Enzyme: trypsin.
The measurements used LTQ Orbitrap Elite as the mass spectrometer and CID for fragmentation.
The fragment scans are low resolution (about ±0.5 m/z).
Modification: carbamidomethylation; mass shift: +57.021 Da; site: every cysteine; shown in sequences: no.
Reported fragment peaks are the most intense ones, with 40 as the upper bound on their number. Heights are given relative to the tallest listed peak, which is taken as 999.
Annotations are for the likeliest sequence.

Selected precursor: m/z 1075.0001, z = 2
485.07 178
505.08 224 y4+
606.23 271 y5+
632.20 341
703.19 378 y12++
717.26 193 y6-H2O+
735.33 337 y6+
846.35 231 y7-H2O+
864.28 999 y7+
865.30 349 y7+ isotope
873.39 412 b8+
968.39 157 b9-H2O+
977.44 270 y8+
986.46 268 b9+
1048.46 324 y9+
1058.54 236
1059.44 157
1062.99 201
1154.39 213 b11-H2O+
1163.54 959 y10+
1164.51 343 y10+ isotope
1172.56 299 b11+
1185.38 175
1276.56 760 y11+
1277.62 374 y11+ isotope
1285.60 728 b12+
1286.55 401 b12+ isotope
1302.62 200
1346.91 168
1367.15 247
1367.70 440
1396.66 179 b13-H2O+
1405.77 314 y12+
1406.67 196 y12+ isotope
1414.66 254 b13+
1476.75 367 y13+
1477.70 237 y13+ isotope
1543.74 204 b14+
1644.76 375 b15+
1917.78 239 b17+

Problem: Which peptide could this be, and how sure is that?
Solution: DIDDTLAELDAIEETCLGR
How sure: confident

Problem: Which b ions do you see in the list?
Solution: b8, b9, b11, b12, b13, b14, b15 and b17.

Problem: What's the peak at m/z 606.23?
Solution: What appears at m/z 606.23 is y5+, namely the last 5 residues (TCLGR), charge 1+.

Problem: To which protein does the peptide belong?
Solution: MerR family DNA-binding transcriptional regulator (EHI47_05990, A0A444I897, Rhizobium leguminosarum), residues 104 to 122 (other genes whose proteins hold it: 6).